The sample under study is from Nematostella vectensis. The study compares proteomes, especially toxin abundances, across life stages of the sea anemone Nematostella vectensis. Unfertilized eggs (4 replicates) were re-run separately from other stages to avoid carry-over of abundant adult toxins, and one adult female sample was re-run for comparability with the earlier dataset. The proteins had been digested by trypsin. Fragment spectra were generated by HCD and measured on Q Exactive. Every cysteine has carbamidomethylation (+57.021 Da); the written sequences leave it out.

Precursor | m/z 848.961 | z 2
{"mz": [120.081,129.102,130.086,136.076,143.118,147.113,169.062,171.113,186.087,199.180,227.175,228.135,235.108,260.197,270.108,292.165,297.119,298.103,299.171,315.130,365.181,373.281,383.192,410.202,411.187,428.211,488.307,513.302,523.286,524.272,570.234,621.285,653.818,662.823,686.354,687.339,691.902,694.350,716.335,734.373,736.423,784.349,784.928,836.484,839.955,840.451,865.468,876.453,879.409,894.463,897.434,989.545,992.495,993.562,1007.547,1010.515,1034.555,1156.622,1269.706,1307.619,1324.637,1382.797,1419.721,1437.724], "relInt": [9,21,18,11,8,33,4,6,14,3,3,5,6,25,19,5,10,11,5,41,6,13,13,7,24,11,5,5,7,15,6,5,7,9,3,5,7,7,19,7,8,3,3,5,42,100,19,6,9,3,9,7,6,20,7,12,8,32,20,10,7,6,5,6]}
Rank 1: QGEILYKEFTDIIK (prob. 99%)
PTMs: none
Elemental formula: C79H125N17O24
Backbone bonds with an ion: 12 of 13
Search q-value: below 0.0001
Protein match: EF-hand domain-containing protein (NEMVEDRAFT_v1g184228, A7S0P5)
Protein positions: 127-140
Organism: Nematostella vectensis
Matched peaks:
147.113 y(1)
260.197 y(2)
373.281 y(3)
488.307 y(4)
736.423 y(6)
865.468 y(7)
993.562 y(8)
1156.622 y(9)
1269.706 y(10)
1382.797 y(11)
691.902 y(11)^2
784.928 y(13)^2
186.087 b(2)
315.130 b(3)
428.211 b(4)
1324.637 b(11)
662.823 b(11)^2
1437.724 b(12)
129.102 y(1)-H2O
130.086 y(1)-NH3
169.062 b(2)-NH3
297.119 b(3)-H2O
298.103 b(3)-NH3
410.202 b(4)-H2O
411.187 b(4)-NH3
523.286 b(5)-H2O
524.272 b(5)-NH3
686.354 b(6)-H2O
687.339 b(6)-NH3
1307.619 b(11)-NH3
653.818 b(11)-H2O^2
1419.721 b(12)-H2O
839.955 prec-H2O^2
840.451 prec-NH3^2
199.180 int. IL-CO
227.175 int. IL
292.165 int. YK
120.081 Imm-F
136.076 Imm-Y